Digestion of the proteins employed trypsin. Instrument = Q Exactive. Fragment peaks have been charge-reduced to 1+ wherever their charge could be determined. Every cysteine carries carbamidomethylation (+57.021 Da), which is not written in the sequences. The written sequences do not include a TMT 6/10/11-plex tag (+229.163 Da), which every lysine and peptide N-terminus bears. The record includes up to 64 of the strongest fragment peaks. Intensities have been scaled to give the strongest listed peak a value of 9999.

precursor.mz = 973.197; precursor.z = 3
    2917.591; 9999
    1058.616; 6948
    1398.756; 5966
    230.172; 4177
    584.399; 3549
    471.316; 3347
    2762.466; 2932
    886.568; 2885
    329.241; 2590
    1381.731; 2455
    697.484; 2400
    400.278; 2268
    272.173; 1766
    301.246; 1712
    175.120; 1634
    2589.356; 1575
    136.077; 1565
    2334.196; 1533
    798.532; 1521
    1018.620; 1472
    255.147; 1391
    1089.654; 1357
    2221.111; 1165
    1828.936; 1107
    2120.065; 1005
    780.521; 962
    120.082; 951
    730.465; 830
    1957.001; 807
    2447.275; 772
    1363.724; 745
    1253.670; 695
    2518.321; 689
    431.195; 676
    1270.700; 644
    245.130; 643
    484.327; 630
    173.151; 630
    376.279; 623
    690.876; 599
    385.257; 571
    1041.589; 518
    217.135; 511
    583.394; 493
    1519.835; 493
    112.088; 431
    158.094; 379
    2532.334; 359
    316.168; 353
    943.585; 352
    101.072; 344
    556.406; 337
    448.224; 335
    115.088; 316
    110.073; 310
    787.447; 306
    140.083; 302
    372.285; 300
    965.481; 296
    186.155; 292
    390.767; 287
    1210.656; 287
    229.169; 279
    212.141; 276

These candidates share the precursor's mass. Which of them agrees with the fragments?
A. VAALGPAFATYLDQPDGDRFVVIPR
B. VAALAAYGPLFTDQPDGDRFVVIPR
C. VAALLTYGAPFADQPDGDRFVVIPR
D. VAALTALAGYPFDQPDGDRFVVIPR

C (VAALLTYGAPFADQPDGDRFVVIPR).

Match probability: 99%
Ion assignments:
101.072 Imm-Q
112.088 Imm-R-NH3
120.082 Imm-F
136.077 Imm-Y
158.094 y_1-NH3
175.120 y_1
217.135 int(PF-CO)
230.172 tag ion
245.130 int(PF)
255.147 y_2-NH3
272.173 y_2
301.246 a_1
316.168 int(APF)
329.241 b_1
372.285 a_2
385.257 y_3
400.278 b_2
431.195 int(PFAD)
471.316 b_3
484.327 y_4
556.406 a_4
583.394 y_5
584.399 b_4
690.876 y_12-H2O^2
697.484 b_5
730.465 y_6
780.521 b_6-H2O
798.532 b_6
886.568 y_7
943.585 b_7-H2O
1018.620 b_8
1041.589 y_9-NH3
1058.616 y_9
1089.654 b_9
1253.670 y_11-NH3
1270.700 y_11
1363.724 b_24-NH3^2
1381.731 y_12-NH3
1398.756 y_12
1519.835 b_13
1828.936 y_16
1957.001 y_18
2120.065 y_19
2221.111 y_20
2334.196 y_21
2447.275 y_22
2518.321 y_23
2589.356 y_24
2917.591 precursor